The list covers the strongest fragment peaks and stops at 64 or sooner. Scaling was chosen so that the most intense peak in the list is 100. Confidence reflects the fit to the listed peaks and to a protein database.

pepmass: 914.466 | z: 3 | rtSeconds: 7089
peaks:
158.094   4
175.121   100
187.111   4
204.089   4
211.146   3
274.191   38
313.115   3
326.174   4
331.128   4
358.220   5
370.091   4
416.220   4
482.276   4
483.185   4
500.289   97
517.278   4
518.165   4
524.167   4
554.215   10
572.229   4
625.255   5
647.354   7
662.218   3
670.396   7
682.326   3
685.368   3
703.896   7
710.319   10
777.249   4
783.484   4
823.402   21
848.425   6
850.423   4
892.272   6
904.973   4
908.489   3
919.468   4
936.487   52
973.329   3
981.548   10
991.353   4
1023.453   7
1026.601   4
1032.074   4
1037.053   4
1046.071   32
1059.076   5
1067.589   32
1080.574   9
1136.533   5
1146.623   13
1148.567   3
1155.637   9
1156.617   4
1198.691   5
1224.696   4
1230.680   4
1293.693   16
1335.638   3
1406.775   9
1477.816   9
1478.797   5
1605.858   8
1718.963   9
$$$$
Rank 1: DNTIEHLLPLFLAQLKDEC[Trioxidation]PEVR
Match probability: 0.90
Calculated monoisotopic mass: 2740.3742 Da | Matched intensity: 73% | Precursor neutral mass: 2740.376 Da | Order taken from the database: D1-T3, I4-H6, K16-D17, P20-E21
Ions assigned: 158.09 (y1-NH3+), 175.12 (y1+), 211.15 (internal-LP), 274.19 (y2+), 313.12 (b3-H2O+), 326.17 (internal-PEV), 331.13 (b3+), 482.28 (y4-H2O+), 500.29 (y4+), 517.28 (b9++), 524.17 (internal-KDEC[Trioxidation]), 647.35 (b11++), 670.40 (internal-PLFLAQ), 682.33 (a6+), 703.90 (b12++), 710.32 (b6+), 823.40 (b7+), 908.49 (a8+), 919.47 (b8-NH3+), 936.49 (b8+), 981.55 (b17++), 1023.45 (y8+), 1037.05 (b18-H2O++), 1046.07 (b18++), 1136.53 (y9+), 1146.62 (b10+), 1293.69 (b11+), 1335.64 (y11+), 1406.78 (b12+), 1477.82 (b13+), 1718.96 (b15+)

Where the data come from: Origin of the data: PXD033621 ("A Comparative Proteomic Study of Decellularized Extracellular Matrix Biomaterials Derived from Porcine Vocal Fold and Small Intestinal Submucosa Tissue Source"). Organism(s): Sus scrofa. Sample conditions: material: small intestinal submucosa; treatment: decellularized (commercial). The proteins had been digested by trypsin. Analysis was carried out on Orbitrap Fusion.